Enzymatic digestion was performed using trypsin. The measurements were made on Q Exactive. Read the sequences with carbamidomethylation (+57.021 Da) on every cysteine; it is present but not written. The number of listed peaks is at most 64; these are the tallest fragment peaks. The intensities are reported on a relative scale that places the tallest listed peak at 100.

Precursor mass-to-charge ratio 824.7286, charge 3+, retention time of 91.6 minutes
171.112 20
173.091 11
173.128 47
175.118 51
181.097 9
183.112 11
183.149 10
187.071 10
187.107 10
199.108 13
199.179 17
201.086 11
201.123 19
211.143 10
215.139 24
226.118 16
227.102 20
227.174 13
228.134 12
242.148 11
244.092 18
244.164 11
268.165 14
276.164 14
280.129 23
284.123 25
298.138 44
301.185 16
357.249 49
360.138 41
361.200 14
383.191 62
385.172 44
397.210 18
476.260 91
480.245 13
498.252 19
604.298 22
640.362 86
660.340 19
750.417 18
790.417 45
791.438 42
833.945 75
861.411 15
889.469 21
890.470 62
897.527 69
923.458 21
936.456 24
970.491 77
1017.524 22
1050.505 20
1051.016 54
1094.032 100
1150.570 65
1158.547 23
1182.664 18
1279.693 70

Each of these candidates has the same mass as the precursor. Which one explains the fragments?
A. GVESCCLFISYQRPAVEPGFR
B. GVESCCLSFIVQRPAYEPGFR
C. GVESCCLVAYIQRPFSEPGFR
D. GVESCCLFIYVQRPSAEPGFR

Answer: B
Counting the matched b and y ions gives 9 for A, 11 for B, 9 for C and 8 for D.

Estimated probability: 0.99
Assigned peaks: {"175.12": "y1+", "284.12": "internal EPG", "361.20": "y3-H2O+", "476.26": "y4+", "660.34": "y11++", "790.42": "y13++", "833.95": "y14++", "890.47": "y15++", "936.46": "y8+", "970.49": "y16++", "1050.51": "y17++", "1094.03": "y18++", "1158.55": "y19++"}